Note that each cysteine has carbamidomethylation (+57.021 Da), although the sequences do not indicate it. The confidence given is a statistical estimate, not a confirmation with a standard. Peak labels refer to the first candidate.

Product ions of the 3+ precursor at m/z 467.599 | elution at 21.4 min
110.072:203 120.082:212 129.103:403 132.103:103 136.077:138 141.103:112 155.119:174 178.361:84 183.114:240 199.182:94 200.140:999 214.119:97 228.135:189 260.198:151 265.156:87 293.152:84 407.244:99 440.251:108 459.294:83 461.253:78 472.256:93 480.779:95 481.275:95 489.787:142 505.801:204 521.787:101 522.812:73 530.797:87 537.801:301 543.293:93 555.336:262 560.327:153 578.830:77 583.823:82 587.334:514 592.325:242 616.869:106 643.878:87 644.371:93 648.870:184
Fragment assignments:
132.10 y1+ +L
260.20 y2+ +K
407.24 y6++
480.78 y7++ +F
537.80 y8++ +N
587.33 y9++ +V
643.88 y10++ +L
228.14 b2+ +NL
505.80 y8-CH4SO++
555.34 y9-CH4SO++
200.14 a2+
214.12 int. VN
110.07 imm(H)
120.08 imm(F)
Best hit: NLVNFHRM[+15.9949]IKL (high); alternatively NLVNFH[+15.9949]RMIKL (very low)
Modified residues: oxidation on M8 | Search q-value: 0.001 | Protein match: Phospholipase A2, membrane associated (PLA2G2A, P14555) | Position in protein: 21-31 | Protein's organism: Homo sapiens | Neutral mass: 1399.775 Da | Cleavage: one end was not made by the enzyme | Residues whose order the peaks leave open: H6-I9

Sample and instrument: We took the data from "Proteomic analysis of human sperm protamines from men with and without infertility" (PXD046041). Sampled organism(s): Homo sapiens. Recorded for this sample: material: sperm; extract: acid-extracted protamines, gel bands of protamine 1 and 2. The sample was digested using chymotrypsin. Acquisition instrument: Orbitrap Fusion Lumos.